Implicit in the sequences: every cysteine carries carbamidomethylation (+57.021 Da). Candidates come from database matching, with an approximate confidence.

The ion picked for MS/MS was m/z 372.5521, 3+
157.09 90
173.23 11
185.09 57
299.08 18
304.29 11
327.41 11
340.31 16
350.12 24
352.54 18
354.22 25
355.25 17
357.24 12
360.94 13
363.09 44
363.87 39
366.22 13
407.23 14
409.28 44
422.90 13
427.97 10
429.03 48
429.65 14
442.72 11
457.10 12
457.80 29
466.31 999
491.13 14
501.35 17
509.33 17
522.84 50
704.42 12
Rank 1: AININVDTKK
Posterior probability: 99%
PTMs: none
Calculated monoisotopic mass: 1114.6346 Da
Error: -0.1 ppm
Protein: 65 kDa membrane protein (NWMN_1872, A6QIG2)
Organism: Staphylococcus aureus
Precursor neutral mass: 1114.634 Da
Order not fixed by the main ion series: I4-K10
Labelled peaks:
y7++: 409.28
y8++: 466.31
y9++: 522.84
b2: 185.09
a2: 157.09

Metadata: The sample analysed here came from Staphylococcus aureus subsp. aureus str. Newman. The proteins underwent trypsin digestion. The method of fragmentation was CID. Fragment tolerance: 0.5 m/z.